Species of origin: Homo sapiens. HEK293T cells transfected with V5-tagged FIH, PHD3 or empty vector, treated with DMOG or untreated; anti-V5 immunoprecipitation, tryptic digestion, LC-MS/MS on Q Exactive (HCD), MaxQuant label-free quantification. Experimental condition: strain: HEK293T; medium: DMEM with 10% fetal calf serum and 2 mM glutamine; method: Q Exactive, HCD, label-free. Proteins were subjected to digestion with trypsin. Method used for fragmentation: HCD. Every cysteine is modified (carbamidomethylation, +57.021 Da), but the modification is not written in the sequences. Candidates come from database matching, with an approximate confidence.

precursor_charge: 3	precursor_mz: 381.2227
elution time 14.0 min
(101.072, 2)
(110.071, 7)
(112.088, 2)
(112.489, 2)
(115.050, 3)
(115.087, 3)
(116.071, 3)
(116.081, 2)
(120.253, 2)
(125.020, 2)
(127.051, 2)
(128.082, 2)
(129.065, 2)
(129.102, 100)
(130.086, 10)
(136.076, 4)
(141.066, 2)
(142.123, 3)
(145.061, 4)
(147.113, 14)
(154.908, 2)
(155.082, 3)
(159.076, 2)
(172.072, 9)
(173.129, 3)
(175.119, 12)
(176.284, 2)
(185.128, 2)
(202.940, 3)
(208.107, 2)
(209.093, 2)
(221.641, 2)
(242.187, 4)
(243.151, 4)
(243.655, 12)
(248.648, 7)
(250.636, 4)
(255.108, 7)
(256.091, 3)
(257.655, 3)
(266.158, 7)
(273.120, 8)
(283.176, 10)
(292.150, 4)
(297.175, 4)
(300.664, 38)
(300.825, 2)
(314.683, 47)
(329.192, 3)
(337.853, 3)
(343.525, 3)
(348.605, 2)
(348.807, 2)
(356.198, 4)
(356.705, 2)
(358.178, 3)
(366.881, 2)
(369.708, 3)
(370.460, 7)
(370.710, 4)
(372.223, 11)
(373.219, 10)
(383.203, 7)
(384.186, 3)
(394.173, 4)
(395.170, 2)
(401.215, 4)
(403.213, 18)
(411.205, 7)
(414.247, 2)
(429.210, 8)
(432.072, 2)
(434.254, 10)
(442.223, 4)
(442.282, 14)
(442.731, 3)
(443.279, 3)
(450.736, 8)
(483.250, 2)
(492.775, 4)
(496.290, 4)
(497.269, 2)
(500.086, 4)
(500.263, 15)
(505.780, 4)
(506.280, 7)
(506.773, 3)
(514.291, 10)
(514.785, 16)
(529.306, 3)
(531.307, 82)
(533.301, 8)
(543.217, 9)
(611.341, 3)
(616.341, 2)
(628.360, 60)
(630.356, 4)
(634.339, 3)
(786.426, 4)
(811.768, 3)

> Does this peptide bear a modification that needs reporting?
None.

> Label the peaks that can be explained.
imm. R-17 112.088
y1-18 129.102
y1-17 130.086
y1 147.113
b2 242.187
b5-18(2+) 248.648
NGT-18 internal 255.108
b5(2+) 257.655
y4(2+) 266.158
NGT internal 273.120
b6-18(2+) 297.175
y5(2+) 314.683
y9(3+) 343.525
y6-18(2+) 356.198
KNGT internal 401.215
y3 434.254
y8-17(2+) 442.223
y8(2+) 450.736
b5-18 496.290
b5-17 497.269
y9-18(2+) 505.780
y9-17(2+) 506.280
b5 514.291
y9(2+) 514.785
y4 531.307
b6 611.341
y5 628.360
y7 786.426

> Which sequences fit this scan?
IKNGTPPMRK
Match confidence: 99%